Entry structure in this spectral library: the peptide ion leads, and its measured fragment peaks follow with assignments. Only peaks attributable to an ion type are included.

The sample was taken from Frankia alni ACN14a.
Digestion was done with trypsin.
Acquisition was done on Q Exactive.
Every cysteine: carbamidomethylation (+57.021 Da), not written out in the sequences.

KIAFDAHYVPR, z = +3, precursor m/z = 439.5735
110.072, 65 "imm H" / 120.081, 43 "imm F" / 175.119, 64 "y1" / 255.145, 25 "y2-NH3" / 272.172, 48 "y2" /
334.140, 20 "int. AFD" / 336.185, 44 "y5++" / 371.240, 31 "y3" / 371.705, 25 "y6++" / 429.215, 20 "y7++" /
502.751, 28 "y8++" / 534.304, 100 "y4" / 538.270, 52 "y9++" / 671.361, 32 "y5" / 857.425, 25 "y7"
Assignment confidence: secure